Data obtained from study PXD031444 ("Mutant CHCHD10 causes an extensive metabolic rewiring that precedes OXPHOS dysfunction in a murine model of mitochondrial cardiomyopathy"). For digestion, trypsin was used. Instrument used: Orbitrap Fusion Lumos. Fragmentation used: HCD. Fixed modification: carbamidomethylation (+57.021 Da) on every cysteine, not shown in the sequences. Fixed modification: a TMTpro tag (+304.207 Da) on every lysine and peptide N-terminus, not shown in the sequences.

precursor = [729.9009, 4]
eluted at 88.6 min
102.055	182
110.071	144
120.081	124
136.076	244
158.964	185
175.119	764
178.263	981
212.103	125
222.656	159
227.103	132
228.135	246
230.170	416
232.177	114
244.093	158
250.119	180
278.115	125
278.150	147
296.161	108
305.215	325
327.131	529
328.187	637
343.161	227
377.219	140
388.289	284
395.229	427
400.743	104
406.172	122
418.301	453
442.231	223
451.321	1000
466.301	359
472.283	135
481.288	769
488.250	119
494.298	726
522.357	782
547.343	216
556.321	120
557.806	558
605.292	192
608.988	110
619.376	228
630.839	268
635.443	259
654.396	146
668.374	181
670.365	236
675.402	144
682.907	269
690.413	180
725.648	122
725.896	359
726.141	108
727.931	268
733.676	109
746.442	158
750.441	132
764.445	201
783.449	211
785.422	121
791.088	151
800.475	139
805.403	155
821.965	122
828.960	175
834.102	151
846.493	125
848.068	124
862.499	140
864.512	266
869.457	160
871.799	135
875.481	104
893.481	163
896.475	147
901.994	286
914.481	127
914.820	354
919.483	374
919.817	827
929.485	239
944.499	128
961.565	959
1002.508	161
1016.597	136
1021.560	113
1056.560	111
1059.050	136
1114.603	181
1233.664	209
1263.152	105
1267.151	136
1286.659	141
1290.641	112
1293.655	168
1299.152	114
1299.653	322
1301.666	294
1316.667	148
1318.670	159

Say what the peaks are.
102.055 is imm. E, 136.076 is imm. Y, 175.119 is y1, 222.656 is y3++, 305.215 is cleaved tag, 400.743 is y6++, 418.301 is b1, 547.343 is b2, 556.321 is y4-NH3, 557.806 is y8-NH3++, 619.376 is internal-EKG, 630.839 is y9++, 654.396 is b6++, 670.365 is y5-NH3, 675.402 is b3, 682.907 is b7++, 690.413 is internal-AEKG, 725.648 is precursor-NH3++++, 725.896 is precursor-NH3++++ isotope, 726.141 is precursor-NH3++++ 2nd isotope, 746.442 is b4, 764.445 is b8++, 783.449 is y6-NH3, 800.475 is y6, 805.403 is y12++, 828.960 is b9++, 875.481 is b5, 893.481 is b10++, 914.820 is b17+++, 1002.508 is b11++, 1021.560 is y13++, 1059.050 is b12++, 1114.603 is y8-NH3

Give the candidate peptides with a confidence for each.
LEQAEKGYEEW[+31.9898]LLNEIRR (confidence 90%)

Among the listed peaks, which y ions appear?
y1, y3, y6, y9, y12 and y13.

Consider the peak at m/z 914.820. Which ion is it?
mz=914.820; ion=b17+++; description=the first 17 residues (LEQAEKGYEEWLLNEIR), charge 3+

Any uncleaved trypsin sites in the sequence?
2; cleavage was missed after K6 and R17.